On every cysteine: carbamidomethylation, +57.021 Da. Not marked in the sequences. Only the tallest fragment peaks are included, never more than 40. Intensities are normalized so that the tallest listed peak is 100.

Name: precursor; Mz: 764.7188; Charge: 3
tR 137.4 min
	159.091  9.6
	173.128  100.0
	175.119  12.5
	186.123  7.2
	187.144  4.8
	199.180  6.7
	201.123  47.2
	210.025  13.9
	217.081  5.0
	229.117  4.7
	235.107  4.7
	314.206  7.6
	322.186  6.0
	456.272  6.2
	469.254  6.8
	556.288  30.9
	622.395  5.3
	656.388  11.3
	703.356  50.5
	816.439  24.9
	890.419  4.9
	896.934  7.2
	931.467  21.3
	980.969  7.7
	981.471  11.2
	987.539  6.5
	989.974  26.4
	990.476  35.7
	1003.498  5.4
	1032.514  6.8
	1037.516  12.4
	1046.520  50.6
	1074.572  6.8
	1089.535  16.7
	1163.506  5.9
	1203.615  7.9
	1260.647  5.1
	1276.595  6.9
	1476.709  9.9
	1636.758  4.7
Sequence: SIIWRPSFSEGTDLFSFFR (prob. 99%)
Mods: none; Chemical formula: C109H154N26O29; Calculated mass: 2291.1375 Da; Share of listed intensity explained: 89%; Protein match: Alpha-2-macroglobulin-like protein 1 (A2ML1, A8K2U0); Organism: Homo sapiens; Measured neutral mass: 2291.135 Da
Annotated peaks: 173.128 = a2, 1046.520 = y17++, 703.356 = y5, 201.123 = b2, 990.476 = y16++ iso1, 556.288 = y4, 989.974 = y16++, 816.439 = y6, 931.467 = y7, 1089.535 = y9, 175.119 = y1, 1037.516 = y17-H2O++, 656.388 = b5, 981.471 = y16-H2O++ iso1, 1476.709 = b13, 159.091 = Imm-W, 1203.615 = b10, 980.969 = y16-H2O++, 314.206 = b3, 896.934 = y15++, 469.254 = y3, 1032.514 = y8, 1074.572 = b9, 987.539 = b8, 456.272 = internal-IWR, 322.186 = y2, 217.081 = internal-SE, 229.117 = internal-DL, 1636.758 = y14, 235.107 = internal-SF

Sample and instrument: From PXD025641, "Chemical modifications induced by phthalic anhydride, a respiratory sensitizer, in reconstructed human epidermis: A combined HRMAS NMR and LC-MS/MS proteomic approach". The origin of the sample is Homo sapiens. The sample: material: reconstructed human epidermis. Digest: trypsin. Measurements were performed with Q Exactive HF as the instrument.